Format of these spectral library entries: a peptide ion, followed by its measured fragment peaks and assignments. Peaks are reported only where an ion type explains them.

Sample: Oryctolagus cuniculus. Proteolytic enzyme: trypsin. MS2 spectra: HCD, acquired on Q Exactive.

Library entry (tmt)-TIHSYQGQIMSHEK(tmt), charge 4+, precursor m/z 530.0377
101.071 48 imm. Q
104.053 57 imm. M
110.071 999 imm. H
136.075 187 imm. Y
186.087 53 int. QG
230.170 142 tag ion
291.183 180 b3^2+
321.691 96 y3^2+
325.694 59 b4-H2O^2+
331.217 119 b1
334.699 169 b4^2+
376.273 170 y1
416.305 49 a2
444.300 223 b2
480.262 52 b6^2+
505.317 229 y2
508.770 79 b7^2+
642.375 111 y3
668.389 79 b4
729.406 145 y4
P(correct): 99%

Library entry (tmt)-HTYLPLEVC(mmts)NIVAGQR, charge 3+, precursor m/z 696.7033
136.075 515 imm. Y
175.118 230 y1
183.149 656 int. LP-CO
211.144 472 int. LP
229.118 133 int. EV
230.170 288 tag ion
264.047 208 int. C(mmts)N
316.172 108 b3^2+
340.186 439 int. PLE
360.198 244 y3
367.229 200 b1
372.714 391 b4^2+
377.131 113 int. C(mmts)NI
414.209 135 y4-NH3
421.241 196 b5^2+
431.234 257 y4
450.263 135 b2-H2O
468.275 515 b2
530.305 556 y5
603.342 130 a3
613.329 136 b3-H2O
631.340 848 b3
643.386 253 y6
716.429 242 a4
744.422 999 b4
757.428 290 y7
906.426 500 y8
1005.493 299 y9
1134.535 194 y10
P(correct): 99%

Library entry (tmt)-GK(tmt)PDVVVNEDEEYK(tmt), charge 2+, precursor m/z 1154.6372
230.170 999 tag ion
287.192 70 b1
376.275 293 y1
539.338 184 y2
616.453 375 a2
644.448 435 b2
668.380 101 y3
797.422 173 y4
856.529 368 b4
955.592 118 b5
1054.664 94 b6
1664.815 129 y12
P(correct): 99%